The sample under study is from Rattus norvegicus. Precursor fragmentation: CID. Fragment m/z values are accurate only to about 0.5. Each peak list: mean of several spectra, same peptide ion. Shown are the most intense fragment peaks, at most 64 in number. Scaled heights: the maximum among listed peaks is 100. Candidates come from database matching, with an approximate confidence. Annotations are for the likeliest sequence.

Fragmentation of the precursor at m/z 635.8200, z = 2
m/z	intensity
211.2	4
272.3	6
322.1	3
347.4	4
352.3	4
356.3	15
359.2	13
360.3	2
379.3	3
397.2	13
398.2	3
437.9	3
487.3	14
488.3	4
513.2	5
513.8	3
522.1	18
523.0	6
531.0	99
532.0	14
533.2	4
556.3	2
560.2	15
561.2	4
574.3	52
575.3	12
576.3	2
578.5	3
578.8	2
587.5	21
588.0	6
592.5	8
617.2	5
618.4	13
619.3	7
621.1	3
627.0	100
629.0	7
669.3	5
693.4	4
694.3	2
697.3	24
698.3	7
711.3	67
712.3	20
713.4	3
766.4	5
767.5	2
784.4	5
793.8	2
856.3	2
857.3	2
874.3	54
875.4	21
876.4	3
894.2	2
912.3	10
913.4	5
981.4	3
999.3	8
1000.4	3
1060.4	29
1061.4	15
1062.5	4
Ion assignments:
359.2  y3+ +SPR
487.3  y4+ +Q
574.3  y5+ +S
711.3  y6+ +H
356.3  y6++
874.3  y7+ +Y
1060.4  y8+ +W
531.0  y8++
587.5  y9++ +L
211.2  b2+ +PL
397.2  b3+ +W
560.2  b4+ +Y
697.3  b5+ +H
784.4  b6+ +S
912.3  b7+ +Q
999.3  b8+ +S
556.3  y5-H2O+
856.3  y7-H2O+
857.3  y7-NH3+
379.3  b3-H2O+
766.4  b6-H2O+
981.4  b8-H2O+
669.3  a5+
627.0  prec-H2O++
360.3  y3+ isotope
398.2  b3+ isotope
488.3  y4+ isotope
561.2  b4+ isotope
575.3  y5+ isotope
698.3  b5+ isotope
712.3  y6+ isotope
767.5  b6-H2O+ isotope
875.4  y7+ isotope
913.4  b7+ isotope
1000.4  b8+ isotope
1061.4  y8+ isotope
First choice: PLWYHSQSPR
Certainty: 0.99
Alternatives: nothing close
Mods: none
Chemical formula: C59H83N17O15
Bonds covered: 8 of 9